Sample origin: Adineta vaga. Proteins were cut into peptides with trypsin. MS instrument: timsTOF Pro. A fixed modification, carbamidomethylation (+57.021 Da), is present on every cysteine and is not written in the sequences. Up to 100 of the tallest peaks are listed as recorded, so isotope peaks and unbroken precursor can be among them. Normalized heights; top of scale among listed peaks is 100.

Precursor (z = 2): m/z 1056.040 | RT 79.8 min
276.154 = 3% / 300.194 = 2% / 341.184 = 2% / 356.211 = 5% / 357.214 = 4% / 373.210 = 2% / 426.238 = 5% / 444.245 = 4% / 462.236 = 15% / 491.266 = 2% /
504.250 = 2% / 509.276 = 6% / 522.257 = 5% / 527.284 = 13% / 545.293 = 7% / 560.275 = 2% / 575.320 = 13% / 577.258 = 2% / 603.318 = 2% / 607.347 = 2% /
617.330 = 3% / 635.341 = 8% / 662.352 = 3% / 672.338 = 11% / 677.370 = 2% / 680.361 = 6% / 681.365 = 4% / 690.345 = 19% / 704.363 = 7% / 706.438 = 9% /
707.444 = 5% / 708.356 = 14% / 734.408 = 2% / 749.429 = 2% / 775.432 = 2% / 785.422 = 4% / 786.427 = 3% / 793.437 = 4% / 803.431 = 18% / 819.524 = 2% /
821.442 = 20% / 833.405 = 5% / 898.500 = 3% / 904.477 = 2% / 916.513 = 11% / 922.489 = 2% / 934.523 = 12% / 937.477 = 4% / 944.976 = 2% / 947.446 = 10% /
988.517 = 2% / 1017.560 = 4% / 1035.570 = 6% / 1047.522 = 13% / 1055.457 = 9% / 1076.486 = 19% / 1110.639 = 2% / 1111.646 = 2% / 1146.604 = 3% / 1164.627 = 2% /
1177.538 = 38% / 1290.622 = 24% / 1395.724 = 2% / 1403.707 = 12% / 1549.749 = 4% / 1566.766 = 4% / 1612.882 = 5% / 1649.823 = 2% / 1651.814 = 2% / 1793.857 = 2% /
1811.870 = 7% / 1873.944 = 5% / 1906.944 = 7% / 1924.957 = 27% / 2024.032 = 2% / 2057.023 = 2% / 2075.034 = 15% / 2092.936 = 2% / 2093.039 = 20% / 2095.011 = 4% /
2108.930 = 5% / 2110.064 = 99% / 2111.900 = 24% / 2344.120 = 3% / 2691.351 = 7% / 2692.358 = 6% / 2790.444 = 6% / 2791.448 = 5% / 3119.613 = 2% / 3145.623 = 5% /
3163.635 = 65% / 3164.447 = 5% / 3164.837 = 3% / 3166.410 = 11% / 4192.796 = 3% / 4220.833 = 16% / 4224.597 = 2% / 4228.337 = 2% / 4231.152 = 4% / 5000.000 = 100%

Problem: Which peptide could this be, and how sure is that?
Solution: SVIGSTYLLTENEELWEK
Estimated probability: 99%
Also possible: none

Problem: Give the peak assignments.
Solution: 276.154 -> y2+, 300.194 -> b3+, 357.214 -> int. VIGS, 426.238 -> b5-H2O+, 444.245 -> b5+, 462.236 -> y3+, 527.284 -> b6-H2O+, 545.293 -> b6+, 575.320 -> y4+, 680.361 -> a7+, 681.365 -> a7+ isotope, 690.345 -> b7-H2O+, 704.363 -> y5+, 708.356 -> b7+, 803.431 -> b8-H2O+, 821.442 -> b8+, 833.405 -> y6+, 916.513 -> b9-H2O+, 934.523 -> b9+, 947.446 -> y7+, 1017.560 -> b10-H2O+, 1035.570 -> b10+, 1047.522 -> precursor-NH3++, 1076.486 -> y8+, 1146.604 -> b11-H2O+, 1164.627 -> b11+, 1177.538 -> y9+, 1290.622 -> y10+, 1403.707 -> y11+, 1549.749 -> y12-NH3+, 1566.766 -> y12+, 1649.823 -> b15+, 1793.857 -> y15-H2O+, 1811.870 -> y15+, 1906.944 -> y16-H2O+, 1924.957 -> y16+, 2024.032 -> y17+